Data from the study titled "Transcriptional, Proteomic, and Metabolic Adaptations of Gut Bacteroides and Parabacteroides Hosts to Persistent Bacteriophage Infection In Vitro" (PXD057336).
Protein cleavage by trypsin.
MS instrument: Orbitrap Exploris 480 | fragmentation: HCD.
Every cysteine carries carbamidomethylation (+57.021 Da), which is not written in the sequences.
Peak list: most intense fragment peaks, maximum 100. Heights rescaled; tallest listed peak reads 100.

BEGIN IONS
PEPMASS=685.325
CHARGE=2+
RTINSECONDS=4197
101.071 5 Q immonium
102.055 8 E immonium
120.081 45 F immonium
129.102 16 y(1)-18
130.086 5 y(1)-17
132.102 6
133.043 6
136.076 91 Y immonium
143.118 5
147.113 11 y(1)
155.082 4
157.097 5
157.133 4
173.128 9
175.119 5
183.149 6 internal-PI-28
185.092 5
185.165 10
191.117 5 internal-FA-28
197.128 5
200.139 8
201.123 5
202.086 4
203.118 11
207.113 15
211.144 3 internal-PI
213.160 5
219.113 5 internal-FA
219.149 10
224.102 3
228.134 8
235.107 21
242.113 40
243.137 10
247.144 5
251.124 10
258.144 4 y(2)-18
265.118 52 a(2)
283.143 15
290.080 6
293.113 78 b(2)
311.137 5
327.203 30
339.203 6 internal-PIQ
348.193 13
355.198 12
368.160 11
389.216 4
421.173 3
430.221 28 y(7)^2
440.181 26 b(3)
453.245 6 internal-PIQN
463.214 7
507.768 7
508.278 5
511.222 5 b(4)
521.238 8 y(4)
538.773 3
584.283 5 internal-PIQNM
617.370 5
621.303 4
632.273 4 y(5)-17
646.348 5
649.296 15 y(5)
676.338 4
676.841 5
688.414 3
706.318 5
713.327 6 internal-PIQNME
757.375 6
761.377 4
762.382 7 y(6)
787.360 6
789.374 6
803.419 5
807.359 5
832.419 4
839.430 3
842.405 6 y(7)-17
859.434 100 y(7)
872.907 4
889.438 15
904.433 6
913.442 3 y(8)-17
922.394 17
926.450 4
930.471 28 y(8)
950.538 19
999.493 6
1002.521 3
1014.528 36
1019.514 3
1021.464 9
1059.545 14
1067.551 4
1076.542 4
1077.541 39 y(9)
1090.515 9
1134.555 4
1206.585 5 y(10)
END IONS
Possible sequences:
  YEFAPIQNMEK: 0.99
Elemental formula: C62H92N14O19S
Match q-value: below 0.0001
Protein match: Peptidase T (pepT, A0A412YI18)
Measured neutral mass: 1368.635 Da